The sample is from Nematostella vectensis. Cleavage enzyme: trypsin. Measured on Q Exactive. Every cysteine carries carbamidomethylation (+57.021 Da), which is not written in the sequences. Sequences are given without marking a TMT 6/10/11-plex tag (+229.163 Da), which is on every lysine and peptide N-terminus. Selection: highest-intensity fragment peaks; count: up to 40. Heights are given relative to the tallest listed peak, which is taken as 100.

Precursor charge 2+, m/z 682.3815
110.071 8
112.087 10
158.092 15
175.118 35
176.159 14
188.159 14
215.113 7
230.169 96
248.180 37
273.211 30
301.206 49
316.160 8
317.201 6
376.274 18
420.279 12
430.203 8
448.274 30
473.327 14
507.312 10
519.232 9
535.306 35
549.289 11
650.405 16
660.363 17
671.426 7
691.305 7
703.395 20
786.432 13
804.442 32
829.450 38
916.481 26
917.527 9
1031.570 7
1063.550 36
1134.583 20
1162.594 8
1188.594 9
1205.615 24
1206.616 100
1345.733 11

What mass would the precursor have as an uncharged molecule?
1362.748 Da, where the mass equals 2 times (m/z − 1.00728).

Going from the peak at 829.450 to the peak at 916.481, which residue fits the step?
The match is serine (S): gap 87.031, residue mass 87.032.

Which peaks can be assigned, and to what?
175.118 y1 +R
829.450 y8
916.481 y9 +S
1063.550 y10 +F
301.206 b1 +A
448.274 b2 +F
535.306 b3 +S
703.395 b5 +PA
804.442 b6 +T
917.527 b7 +I
1031.570 b8 +N
158.092 y1-NH3
215.113 y2-NH3
316.160 y3-NH3
430.203 y4-NH3
786.432 b6-H2O
273.211 a1
420.279 a2
507.312 a3
112.087 imm R-NH3
230.169 intact tag

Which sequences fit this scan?
- AFSPATINTGR	99%

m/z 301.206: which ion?
For m/z 301.206, the assignment is b1: the first residue (A), charge 1+.

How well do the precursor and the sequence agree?
The error is +1.9 ppm, given a calculated m/z of 682.3802.

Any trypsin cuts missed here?
Zero.

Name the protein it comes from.
Translocon Sec61/SecY plug domain-containing protein (NEMVEDRAFT_v1g190623, A7SJW4), residues 195 to 205.